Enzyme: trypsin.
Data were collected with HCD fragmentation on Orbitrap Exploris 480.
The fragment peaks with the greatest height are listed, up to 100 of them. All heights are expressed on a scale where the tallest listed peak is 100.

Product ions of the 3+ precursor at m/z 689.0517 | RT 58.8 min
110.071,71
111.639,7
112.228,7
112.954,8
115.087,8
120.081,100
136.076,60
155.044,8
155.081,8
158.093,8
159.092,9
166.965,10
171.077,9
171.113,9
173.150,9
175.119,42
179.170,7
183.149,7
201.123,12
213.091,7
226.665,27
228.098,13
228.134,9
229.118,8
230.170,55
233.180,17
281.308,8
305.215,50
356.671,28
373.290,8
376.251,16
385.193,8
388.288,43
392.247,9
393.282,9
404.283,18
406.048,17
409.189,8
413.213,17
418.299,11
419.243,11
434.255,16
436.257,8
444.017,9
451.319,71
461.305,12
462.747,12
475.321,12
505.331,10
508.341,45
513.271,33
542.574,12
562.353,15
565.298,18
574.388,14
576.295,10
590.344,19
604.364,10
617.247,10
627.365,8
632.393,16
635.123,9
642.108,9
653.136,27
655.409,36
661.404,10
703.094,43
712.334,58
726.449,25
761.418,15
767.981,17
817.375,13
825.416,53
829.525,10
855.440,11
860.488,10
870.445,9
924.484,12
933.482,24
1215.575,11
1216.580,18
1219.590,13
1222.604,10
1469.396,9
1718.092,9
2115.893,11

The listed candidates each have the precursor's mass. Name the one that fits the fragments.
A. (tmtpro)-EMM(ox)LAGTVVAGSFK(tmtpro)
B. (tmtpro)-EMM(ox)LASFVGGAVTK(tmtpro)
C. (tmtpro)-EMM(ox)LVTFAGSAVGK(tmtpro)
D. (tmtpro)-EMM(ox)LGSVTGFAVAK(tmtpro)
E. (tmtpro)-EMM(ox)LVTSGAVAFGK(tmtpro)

Which one? E, (tmtpro)-EMM(ox)LVTSGAVAFGK(tmtpro).

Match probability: 98%
Peaks accounted for: [(120.081, "imm. F"), (228.134, "int(GAV)"), (305.215, "cleaved tag"), (434.255, "b1"), (451.319, "y1"), (508.341, "y2"), (565.298, "b2"), (655.409, "y3"), (712.334, "b3"), (726.449, "y4"), (761.418, "b4-CH4SO"), (825.416, "b4"), (860.488, "b5-CH4SO"), (924.484, "b5"), (1222.604, "b9-H2O")]